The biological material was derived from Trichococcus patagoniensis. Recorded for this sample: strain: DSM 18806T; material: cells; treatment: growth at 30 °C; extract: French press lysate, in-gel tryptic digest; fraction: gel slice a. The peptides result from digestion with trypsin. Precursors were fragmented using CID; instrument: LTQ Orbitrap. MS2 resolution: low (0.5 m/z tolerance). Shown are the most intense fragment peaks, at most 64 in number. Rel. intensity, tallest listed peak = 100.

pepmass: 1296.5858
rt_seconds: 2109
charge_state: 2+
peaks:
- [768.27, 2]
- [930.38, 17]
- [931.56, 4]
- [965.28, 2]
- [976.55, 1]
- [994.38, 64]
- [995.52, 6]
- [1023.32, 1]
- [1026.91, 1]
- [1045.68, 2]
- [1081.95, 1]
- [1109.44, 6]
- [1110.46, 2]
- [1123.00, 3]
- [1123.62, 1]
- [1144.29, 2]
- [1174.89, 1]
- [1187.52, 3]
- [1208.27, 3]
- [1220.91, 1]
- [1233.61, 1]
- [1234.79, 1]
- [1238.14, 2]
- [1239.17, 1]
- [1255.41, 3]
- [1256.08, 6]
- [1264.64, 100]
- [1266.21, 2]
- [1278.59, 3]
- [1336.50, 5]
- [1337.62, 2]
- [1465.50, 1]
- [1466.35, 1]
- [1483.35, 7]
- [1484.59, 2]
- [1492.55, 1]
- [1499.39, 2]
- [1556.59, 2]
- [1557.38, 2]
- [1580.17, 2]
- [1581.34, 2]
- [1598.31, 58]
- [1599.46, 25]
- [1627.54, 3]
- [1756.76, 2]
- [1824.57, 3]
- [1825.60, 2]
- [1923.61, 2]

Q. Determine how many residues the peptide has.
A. 22 residues in total.

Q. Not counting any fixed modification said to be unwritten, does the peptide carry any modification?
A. Modified: yes (carbamidomethylation on C6 and oxidation on M19).

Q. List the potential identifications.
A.
  MSEQAC[+57.0215]EEAGYKVDPEVSM[+15.9949]IFR, probability 0.99

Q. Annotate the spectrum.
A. {"y8": 994.38, "y8+i": 995.52, "y9": 1109.44, "y9+i": 1110.46, "y19(2+)": 1123.00, "y20(2+)": 1187.52, "y10": 1208.27, "b11-H2O": 1238.14, "b11": 1256.08, "y11": 1336.50, "y11+i": 1337.62, "b13": 1483.35, "y12": 1499.39, "b14": 1598.31, "b14+i": 1599.46, "y14": 1627.54, "b16": 1824.57, "b16+i": 1825.60}

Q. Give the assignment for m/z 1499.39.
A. Assignment for m/z 1499.39: y12, i.e. the last 12 residues (YKVDPEVSMIFR), charge 1+.

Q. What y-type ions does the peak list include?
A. y8, y9, y10, y11, y12, y14, y19 and y20.